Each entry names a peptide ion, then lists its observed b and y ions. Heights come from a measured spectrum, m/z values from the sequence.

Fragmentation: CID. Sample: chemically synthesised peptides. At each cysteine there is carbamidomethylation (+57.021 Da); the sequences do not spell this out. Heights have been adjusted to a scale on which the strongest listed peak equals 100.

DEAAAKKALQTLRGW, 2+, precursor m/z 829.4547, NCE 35
245.077 6 b2
262.119 1 y2
316.114 17 b3
387.151 12 b4
393.211 1 b8^2
418.220 9 y3
437.251 1 y7^2
458.188 11 b5
531.304 8 y4
536.817 6 y9^2
564.306 1 b11^2
586.283 3 b6
600.864 17 y10^2
620.848 2 b12^2
632.352 24 y5
636.383 9 y11^2
671.901 15 y12^2
698.899 52 b13^2
707.420 54 y13^2
714.378 20 b7
727.410 11 b14^2
760.410 30 y6
771.941 58 y14^2
785.415 20 b8
873.494 41 y7
898.499 10 b9
944.531 100 y8
1026.558 10 b10
1072.626 95 y9
1127.605 3 b11
1200.721 24 y10
1240.690 8 b12
1271.758 12 y11
1342.795 3 y12
1396.791 1 b13
1413.833 1 y13
1453.812 1 b14
1542.875 1 y14

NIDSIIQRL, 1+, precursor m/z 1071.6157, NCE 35
343.161 1 b3
416.262 1 y3
430.193 1 b4
529.346 1 y4
543.277 1 b5
642.430 1 y5
656.361 2 b6
729.462 100 y6
784.420 1 b7
844.489 3 y7
940.521 12 b8
957.573 1 y8

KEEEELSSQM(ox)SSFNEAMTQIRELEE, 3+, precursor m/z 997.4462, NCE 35
323.140 1 b5^2
338.169 1 y5^2
387.187 1 b3
390.187 2 y3
423.198 1 b7^2
466.714 1 b8^2
509.264 2 y8^2
516.230 3 b4
519.230 3 y4
604.261 1 b10^2
610.303 1 y10^2
645.273 4 b5
675.331 40 y5
691.293 3 b12^2
758.357 16 b6
764.827 3 b13^2
788.415 22 y6
805.380 7 y13^2
821.849 7 b14^2
845.389 12 b7
848.896 8 y14^2
886.370 12 b15^2
892.412 9 y15^2
916.473 14 y7
921.889 10 b16^2
932.421 17 b8
965.930 27 y16^2
987.409 3 b17^2
1017.521 25 y8
1029.959 4 y17^2
1037.933 6 b18^2
1060.479 10 b9
1073.475 15 y18^2
1101.962 21 b19^2
1116.991 19 y19^2
1148.562 11 y9
1158.504 42 b20^2
1173.533 8 y20^2
1207.515 4 b10
1219.599 9 y10
1236.554 31 b21^2
1238.054 11 y21^2
1294.547 4 b11
1301.076 50 b22^2
1302.576 8 y22^2
1348.641 10 y11
1357.618 100 b23^2
1381.579 3 b12
1422.139 11 b24^2
1431.618 10 y24^2
1462.684 3 y12
1528.647 2 b13
1609.753 2 y13
1642.690 1 b14
1696.785 1 y14
1771.733 1 b15
1783.817 1 y15
1842.770 1 b16

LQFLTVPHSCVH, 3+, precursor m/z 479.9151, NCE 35
156.077 1 y1
208.092 1 y3^2
242.150 11 b2
255.145 1 y2
320.137 1 y5^2
368.663 3 y6^2
389.218 3 b3
415.176 1 y3
418.198 2 y7^2
468.721 7 y8^2
468.769 7 b8^2
502.208 1 y4
502.302 1 b4
525.263 10 y9^2
592.300 1 b10^2
598.798 100 y10^2
603.350 1 b5
639.267 1 y5
662.827 2 y11^2
702.419 1 b6
736.320 4 y6
835.388 1 y7
936.436 1 y8
936.530 1 b8
1023.562 1 b9
1049.520 1 y9
1183.593 1 b10

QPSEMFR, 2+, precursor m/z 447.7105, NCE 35
175.119 51 y1
226.119 1 b2
322.187 100 y2
335.155 71 y5^2
442.193 1 b4
453.228 92 y3
573.234 1 b5
582.270 9 y4
669.302 19 y5
720.302 1 b6
766.355 1 y6

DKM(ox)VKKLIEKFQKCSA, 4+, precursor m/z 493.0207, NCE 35
177.087 5 y2
196.086 1 b3^2
233.110 3 y4^2
244.129 11 b2
249.479 6 b6^3
287.174 2 b7^3
290.150 1 y7^3
297.139 6 y5^2
324.869 5 b8^3
333.164 7 y8^3
337.118 6 y3
370.673 16 y6^2
370.859 16 y9^3
373.715 20 b6^2
391.165 8 b3
408.553 14 y10^3
410.581 12 b10^3
430.257 15 b7^2
451.252 56 y11^3
459.604 30 b11^3
493.950 1 y12^3
499.242 12 y8^2
502.290 6 b12^3
544.988 12 b13^3
551.320 15 b9^2
555.784 55 y9^2
575.984 78 y14^3
593.271 25 y5
598.332 16 b14^3
612.326 100 y10^2
615.368 27 b10^2
618.328 31 b5
618.683 31 y15^3
676.374 38 y11^2
688.902 5 b11^2
740.340 18 y6
740.421 18 y12^2
746.423 3 b6
752.931 2 b12^2
816.979 2 b13^2
859.507 1 b7
863.473 1 y14^2
868.435 4 y7
927.521 1 y15^2
972.591 1 b8
997.477 2 y8
1101.634 1 b9
1110.561 1 y9
1223.645 1 y10

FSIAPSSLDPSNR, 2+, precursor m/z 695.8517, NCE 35
235.108 2 b2
289.162 1 y2
348.192 7 b3
351.182 1 y6^2
376.194 1 y3
394.698 1 y7^2
419.229 18 b4
438.215 1 y8^2
473.247 27 y4
486.741 16 y9^2
516.282 1 b5
522.259 9 y10^2
578.801 4 y11^2
588.274 13 y5
603.314 2 b6
622.318 1 y12^2
701.358 1 y6
788.390 3 y7
803.430 4 b8
875.422 3 y8
918.457 15 b9
972.474 100 y9
1015.509 1 b10
1043.512 14 y10
1102.542 1 b11
1156.596 1 y11
1216.584 1 b12
1243.628 1 y12

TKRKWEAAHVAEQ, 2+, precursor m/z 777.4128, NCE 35
230.150 1 b2
276.119 1 y2
327.664 1 y6^2
347.156 1 y3
363.182 1 y7^2
386.251 1 b3
415.238 1 b6^2
446.225 3 y4
486.275 1 b8^2
514.346 3 b4
554.804 9 b9^2
583.283 9 y5
604.338 59 b10^2
639.857 39 b11^2
654.321 6 y6
662.841 5 y11^2
700.425 3 b5
704.378 100 b12^2
725.358 6 y7
726.889 4 y12^2
829.468 12 b6
854.400 2 y8
900.505 8 b7
971.542 15 b8
1040.480 3 y9
1108.601 13 b9
1168.575 3 y10
1207.669 6 b10
1278.707 3 b11
1324.676 1 y11
1407.749 1 b12

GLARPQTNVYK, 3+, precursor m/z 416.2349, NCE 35
147.113 1 y1
171.113 10 b2
199.629 1 b4^2
242.150 1 b3
248.156 1 b5^2
262.147 1 y4^2
310.176 1 y2
312.185 1 b6^2
312.671 1 y5^2
362.709 1 b7^2
376.701 1 y6^2
398.251 1 b4
419.730 1 b8^2
425.227 1 y7^2
469.264 1 b9^2
495.304 1 b5
503.277 3 y8^2
523.287 1 y4
538.796 100 y9^2
550.796 1 b10^2
595.338 1 y10^2
623.362 1 b6
624.335 1 y5
849.446 1 y7

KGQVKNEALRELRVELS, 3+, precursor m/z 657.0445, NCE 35
186.124 1 b2
207.129 1 b4^2
219.134 1 y2
271.176 1 b5^2
302.177 1 y5^2
314.182 1 b3
328.198 1 b6^2
348.177 1 y3
413.251 3 b4
423.240 1 y7^2
428.238 1 b8^2
447.245 1 y4
484.780 1 b9^2
501.291 2 y8^2
541.346 10 b5
557.833 4 y9^2
562.830 3 b10^2
593.351 21 y10^2
603.346 9 y5
627.352 8 b11^2
657.872 1 y11^2
683.894 2 b12^2
714.894 21 y12^2
716.430 10 y6
761.944 3 b13^2
778.941 25 y13^2
784.431 7 b7
828.476 24 y14^2
845.473 4 y7
855.468 1 b8
876.000 4 b15^2
892.505 23 y15^2
921.016 100 y16^2
932.542 4 b16^2
968.552 1 b9
1001.574 1 y8
1114.658 1 y9
1124.653 1 b10
1185.695 1 y10
1253.696 1 b11
1314.738 1 y11
1366.780 1 b12

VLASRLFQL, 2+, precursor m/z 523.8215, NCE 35
213.160 26 b2
260.160 19 y2
284.197 5 b3
371.229 1 b4
394.245 2 b7^2
407.229 18 y3
417.745 5 y7^2
458.274 100 b8^2
474.287 6 y8^2
527.330 1 b5
640.414 27 b6
676.414 3 y5
763.446 12 y6
787.482 48 b7
834.483 76 y7
915.541 9 b8
947.567 2 y8

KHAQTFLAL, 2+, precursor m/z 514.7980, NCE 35
203.139 10 y2
233.132 2 b4^2
266.161 3 b2
316.223 2 y3
337.198 4 b3
357.190 1 b6^2
413.732 15 b7^2
449.251 100 b8^2
463.292 2 y4
465.257 5 b4
564.339 3 y5
566.305 3 b5
692.398 3 y6
713.373 7 b6
763.435 2 y7
826.457 26 b7
897.494 9 b8
900.494 1 y8

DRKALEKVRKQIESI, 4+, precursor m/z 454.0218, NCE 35
132.102 1 y1
200.619 1 b3^2
219.134 2 y2
236.137 1 b4^2
272.135 1 b2
291.843 1 y7^3
292.679 1 b5^2
324.866 1 y8^3
348.177 1 y3
357.201 1 b6^2
359.211 1 y6^2
366.224 1 b9^3
367.564 1 y9^3
400.230 2 b3
421.248 14 b7^2
437.261 1 y7^2
448.273 1 y11^3
470.782 1 b8^2
471.267 1 b4
471.952 1 y12^3
489.304 4 b12^3
532.318 25 b13^3
550.843 1 y9^2
561.328 100 b14^3
566.684 2 y14^3
584.352 1 b5
589.319 1 y5
612.880 1 b10^2
615.364 2 y10^2
671.906 1 y11^2
676.910 1 b11^2
707.425 1 y12^2
713.394 1 b6
717.414 1 y6
733.452 1 b12^2
797.973 1 b13^2
841.489 1 b7
873.515 1 y7
972.584 1 y8